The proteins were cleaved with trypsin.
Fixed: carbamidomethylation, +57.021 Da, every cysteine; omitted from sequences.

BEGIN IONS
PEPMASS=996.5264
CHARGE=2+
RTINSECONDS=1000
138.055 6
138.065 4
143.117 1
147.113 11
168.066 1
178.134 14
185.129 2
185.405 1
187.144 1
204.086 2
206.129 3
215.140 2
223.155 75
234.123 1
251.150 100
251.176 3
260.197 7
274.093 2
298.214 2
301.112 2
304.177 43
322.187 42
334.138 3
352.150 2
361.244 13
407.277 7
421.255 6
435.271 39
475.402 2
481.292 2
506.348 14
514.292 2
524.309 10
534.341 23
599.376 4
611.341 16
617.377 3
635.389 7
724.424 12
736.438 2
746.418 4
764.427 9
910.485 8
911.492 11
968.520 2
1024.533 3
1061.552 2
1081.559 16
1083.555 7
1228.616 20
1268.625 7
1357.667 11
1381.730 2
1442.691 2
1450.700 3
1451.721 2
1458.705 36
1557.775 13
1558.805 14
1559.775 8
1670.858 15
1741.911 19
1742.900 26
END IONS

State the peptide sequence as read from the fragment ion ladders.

Neutral mass 1991.038 Da (precursor m/z 996.5264, 2+).

Reading from the C-terminal end, the y series starts at water plus a proton (19.018):
y1 147.113: +128.095 = K
y2 260.197: +113.084 = L/I
y3 361.244: +101.047 = T
y4 524.309: +163.065 = Y
y5 611.341: +87.032 = S
y6 724.424: +113.083 = L/I
y? 910.485: +186.061 = a mass that would fit W, or A + D, or E + G
y? 1024.533: +114.048 = N
y? 1081.559: +57.026 = G
y? 1228.616: +147.057 = F
y? 1357.667: +129.051 = E
y? 1458.705: +101.038 = T
y? 1557.775: +99.070 = V
y? 1670.858: +113.083 = L/I
y? 1741.911: +71.053 = A
Delta mass, final y ion to intact peptide (MH+): 250.13 = a mass that would fit H + L/I

Starting from a proton (1.007), the b series reads from the N-terminus:
b2 251.150: +250.143 = a mass that would fit H + L/I
b3 322.187: +71.037 = A
b4 435.271: +113.084 = L/I
b5 534.341: +99.070 = V
b6 635.389: +101.048 = T
b7 764.427: +129.038 = E
b8 911.492: +147.065 = F
b9 968.520: +57.028 = G
b? 1268.625: +300.105 = a mass that would fit H + Y, or N + W

Together the steps give (250.143 Da)ALVTEFGN(186.061 Da)LSYTLK, with each open stretch written as its mass. Each L may be isoleucine.

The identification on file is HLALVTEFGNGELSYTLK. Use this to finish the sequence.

- HL: calculated 250.143, observed 250.143
- GE: calculated 186.064, observed 186.061
Total: 1991.036 Da calculated, 1991.038 Da from the precursor.

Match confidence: almost certain
Annotated peaks: 147.113 = y1, 185.129 = int LA, 187.144 = int TL-CO, 215.140 = int TL, 223.155 = a2, 251.150 = b2, 260.197 = y2, 298.214 = int LAL, 301.112 = int NGE, 304.177 = b3-H2O, 322.187 = b3, 334.138 = int EFG, 352.150 = int SYT, 361.244 = y3, 407.277 = a4, 435.271 = b4, 506.348 = a5, 524.309 = y4, 534.341 = b5, 611.341 = y5, 617.377 = b6-H2O, 635.389 = b6, 724.424 = y6, 736.438 = a7, 746.418 = b7-H2O, 764.427 = b7, 910.485 = y8, 911.492 = b8, 968.520 = b9, 1024.533 = y9, 1081.559 = y10, 1228.616 = y11, 1268.625 = b12, 1357.667 = y12, 1381.730 = b13, 1451.721 = b14-NH3, 1458.705 = y13, 1557.775 = y14, 1670.858 = y15, 1741.911 = y16, 1742.900 = y16+i